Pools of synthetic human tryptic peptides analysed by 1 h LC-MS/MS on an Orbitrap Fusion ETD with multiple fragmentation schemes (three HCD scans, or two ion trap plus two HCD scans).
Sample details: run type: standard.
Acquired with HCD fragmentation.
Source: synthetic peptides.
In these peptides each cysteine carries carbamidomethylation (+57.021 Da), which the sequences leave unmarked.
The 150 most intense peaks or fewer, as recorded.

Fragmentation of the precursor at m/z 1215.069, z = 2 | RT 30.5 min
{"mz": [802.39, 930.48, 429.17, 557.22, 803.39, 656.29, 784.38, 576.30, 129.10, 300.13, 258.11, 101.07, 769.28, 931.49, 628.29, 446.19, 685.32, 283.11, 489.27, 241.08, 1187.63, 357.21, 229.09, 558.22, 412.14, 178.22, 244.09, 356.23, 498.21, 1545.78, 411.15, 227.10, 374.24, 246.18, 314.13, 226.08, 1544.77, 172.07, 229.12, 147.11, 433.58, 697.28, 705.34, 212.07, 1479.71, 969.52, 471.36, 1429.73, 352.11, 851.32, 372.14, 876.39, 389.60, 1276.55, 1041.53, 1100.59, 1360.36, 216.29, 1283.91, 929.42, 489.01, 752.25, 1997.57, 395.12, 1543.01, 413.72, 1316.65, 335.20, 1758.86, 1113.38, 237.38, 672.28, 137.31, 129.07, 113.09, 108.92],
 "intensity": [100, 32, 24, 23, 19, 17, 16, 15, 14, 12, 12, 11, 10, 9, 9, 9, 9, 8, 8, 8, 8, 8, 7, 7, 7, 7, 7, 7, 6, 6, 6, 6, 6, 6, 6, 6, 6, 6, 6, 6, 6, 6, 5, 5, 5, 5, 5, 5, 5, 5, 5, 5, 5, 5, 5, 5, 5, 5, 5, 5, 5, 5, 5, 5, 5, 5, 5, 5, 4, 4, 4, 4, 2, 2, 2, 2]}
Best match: GNQEENNVDLESAVKPESDQVK (99%)
Monoisotopic mass: 2428.1354 Da; Bonds covered: 16 of 21; Observed mass: 2428.123 Da
Fragment assignments: 101.07 immonium Q, 129.10 y1-H2O+, 147.11 y1+, 172.07 b2+, 226.08 internal EN-H2O, 227.10 internal PE, 229.09 internal NN, 229.12 internal DL, 244.09 internal EN, 246.18 y2+, 258.11 internal QE, 283.11 b3-NH3+, 300.13 b3+, 314.13 internal PES, 356.23 y3-H2O+, 357.21 y3-NH3+, 374.24 y3+, 412.14 b4-NH3+, 429.17 b4+, 489.27 y4+, 557.22 internal PESDQ, 558.22 internal PESDQ isotope, 576.30 y5+, 656.29 internal PESDQV, 705.34 y6+, 769.28 b7-NH3+, 784.38 y7-H2O+, 802.39 y7+, 803.39 y7+ isotope, 930.48 y8+, 931.49 y8+ isotope, 1100.59 y10+, 1187.63 y11+, 1316.65 y12+, 1429.73 y13+, 1544.77 y14+, 1545.78 y14+ isotope